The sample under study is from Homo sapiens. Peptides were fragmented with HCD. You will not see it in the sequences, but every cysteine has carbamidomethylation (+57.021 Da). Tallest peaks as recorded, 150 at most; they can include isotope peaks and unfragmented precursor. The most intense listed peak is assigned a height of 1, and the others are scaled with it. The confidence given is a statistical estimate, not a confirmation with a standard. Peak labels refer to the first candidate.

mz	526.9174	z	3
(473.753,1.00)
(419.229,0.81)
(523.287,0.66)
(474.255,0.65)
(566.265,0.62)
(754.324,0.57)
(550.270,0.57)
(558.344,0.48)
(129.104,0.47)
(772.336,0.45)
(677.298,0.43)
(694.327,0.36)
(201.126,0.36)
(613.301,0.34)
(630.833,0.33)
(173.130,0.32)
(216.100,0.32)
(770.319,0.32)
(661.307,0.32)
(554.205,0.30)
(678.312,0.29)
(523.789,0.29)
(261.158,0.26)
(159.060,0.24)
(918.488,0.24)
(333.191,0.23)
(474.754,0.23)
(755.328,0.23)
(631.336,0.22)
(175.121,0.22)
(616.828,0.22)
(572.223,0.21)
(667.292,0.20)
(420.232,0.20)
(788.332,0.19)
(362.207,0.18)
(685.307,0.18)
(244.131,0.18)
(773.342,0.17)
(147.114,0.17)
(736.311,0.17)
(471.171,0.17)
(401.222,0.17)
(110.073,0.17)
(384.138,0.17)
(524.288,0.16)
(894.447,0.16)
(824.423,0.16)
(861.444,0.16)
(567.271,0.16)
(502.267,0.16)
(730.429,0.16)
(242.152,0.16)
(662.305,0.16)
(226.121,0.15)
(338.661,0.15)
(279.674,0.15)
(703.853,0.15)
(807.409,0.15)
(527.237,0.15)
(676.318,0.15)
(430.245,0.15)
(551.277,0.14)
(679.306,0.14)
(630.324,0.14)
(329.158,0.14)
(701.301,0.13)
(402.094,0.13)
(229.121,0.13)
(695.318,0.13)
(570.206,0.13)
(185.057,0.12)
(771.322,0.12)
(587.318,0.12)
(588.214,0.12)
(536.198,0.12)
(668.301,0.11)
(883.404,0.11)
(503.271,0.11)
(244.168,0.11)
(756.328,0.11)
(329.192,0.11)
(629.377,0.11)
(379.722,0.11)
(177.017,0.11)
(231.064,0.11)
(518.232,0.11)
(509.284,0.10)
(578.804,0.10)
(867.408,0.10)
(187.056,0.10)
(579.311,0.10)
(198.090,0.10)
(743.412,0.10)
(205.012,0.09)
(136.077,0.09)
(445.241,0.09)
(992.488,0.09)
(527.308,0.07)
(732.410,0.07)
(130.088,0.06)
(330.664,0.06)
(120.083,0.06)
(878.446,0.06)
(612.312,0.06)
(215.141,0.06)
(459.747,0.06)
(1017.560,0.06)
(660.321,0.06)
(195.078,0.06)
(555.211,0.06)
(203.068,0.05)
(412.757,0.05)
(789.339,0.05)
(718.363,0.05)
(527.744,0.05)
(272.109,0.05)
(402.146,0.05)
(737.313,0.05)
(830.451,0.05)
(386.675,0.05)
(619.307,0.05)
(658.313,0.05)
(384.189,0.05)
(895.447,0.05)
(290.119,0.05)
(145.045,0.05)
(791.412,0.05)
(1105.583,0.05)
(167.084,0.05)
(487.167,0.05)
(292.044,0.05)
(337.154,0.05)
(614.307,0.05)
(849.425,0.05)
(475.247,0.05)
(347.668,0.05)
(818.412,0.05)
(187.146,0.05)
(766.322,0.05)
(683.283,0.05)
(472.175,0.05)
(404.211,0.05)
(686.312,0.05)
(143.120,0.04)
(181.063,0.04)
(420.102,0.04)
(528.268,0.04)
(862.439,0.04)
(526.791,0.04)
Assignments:
110.073 Imm-H
129.104 y1-H2O
130.088 y1-NH3
147.114 y1
244.131 y2-NH3
261.158 y2
338.661 y6-H2O²⁺
347.668 y6²⁺
362.207 y3
384.138 b3
386.675 b7²⁺
401.222 y4-H2O
404.211 y7²⁺
419.229 y4
420.232 y4+i
471.171 b4
472.175 b4+i
502.267 y5-CH4SO
503.271 y5-CH4SO+i
554.205 b5-H2O
555.211 b5-H2O+i
566.265 y5
567.271 y5+i
572.223 b5
630.324 y6-CH4SO
667.292 b6-H2O
668.301 b6-H2O+i
676.318 y6-H2O
677.298 y6-NH3
685.307 b6
686.312 b6+i
694.327 y6
743.412 y7-CH4SO
754.324 b7-H2O
755.328 b7-H2O+i
756.328 b7-H2O+2i
772.336 b7
773.342 b7+i
807.409 y7
830.451 y8-CH4SO
867.408 b8-H2O
894.447 y8
895.447 y8+i
Candidates: {"MDHSTISLQM(ox)GTNK": "99%"}
Elemental formula: C63H107N19O24S2
Theoretical neutral mass: 1577.7178 Da
Protein match: Calponin-2 (CNN2, Q99439)
Taxon: Homo sapiens
Precursor neutral mass: 1577.730 Da